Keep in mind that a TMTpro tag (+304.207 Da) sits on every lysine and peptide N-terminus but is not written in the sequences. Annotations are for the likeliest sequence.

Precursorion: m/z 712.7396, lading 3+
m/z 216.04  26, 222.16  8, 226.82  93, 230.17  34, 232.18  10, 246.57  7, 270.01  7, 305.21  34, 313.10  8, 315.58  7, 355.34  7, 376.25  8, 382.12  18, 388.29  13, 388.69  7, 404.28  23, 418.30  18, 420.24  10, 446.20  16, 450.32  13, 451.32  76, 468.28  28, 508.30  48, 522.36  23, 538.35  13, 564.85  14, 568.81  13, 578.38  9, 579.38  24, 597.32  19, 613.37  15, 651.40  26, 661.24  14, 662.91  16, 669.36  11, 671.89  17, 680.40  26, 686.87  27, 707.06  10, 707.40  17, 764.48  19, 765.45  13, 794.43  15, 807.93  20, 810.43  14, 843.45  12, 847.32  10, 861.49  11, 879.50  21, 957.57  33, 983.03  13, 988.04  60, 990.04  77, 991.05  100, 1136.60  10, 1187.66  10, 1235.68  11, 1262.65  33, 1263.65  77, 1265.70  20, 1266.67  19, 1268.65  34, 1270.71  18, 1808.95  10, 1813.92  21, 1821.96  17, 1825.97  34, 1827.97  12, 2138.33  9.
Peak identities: 451.32 -> y1 +K, 522.36 -> y2 +A, 651.40 -> y3 +E, 764.48 -> y4 +I, 671.89 -> y9^2, 418.30 -> b1 +I, 794.43 -> b4 +FND, 1136.60 -> b7 +RGE, 568.81 -> b7^2, 1235.68 -> b8 +V, 686.87 -> b9^2 +H, 807.93 -> b11^2 +IE, 843.45 -> b12^2 +A, 707.06 -> prec-17^3, 305.21 -> cleaved tag, 707.40 -> prec-17^3 iso1
Sequences that fit:
  IFNDRGEVHIEAK (0.99)
Modified residues: only the fixed ones | Molecular formula: C83[13C]14H156N22[15N]4O27 | Theoretical neutral mass: 2135.1984 Da | Explained intensity: 22% | Cleavages seen: 8 of 12 | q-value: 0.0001 | Observed mass: 2135.197 Da | Order not fixed by the main ion series: F2-D4, R5-E7

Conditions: Digestion of the proteins employed trypsin. Instrument of acquisition: Orbitrap Fusion Lumos.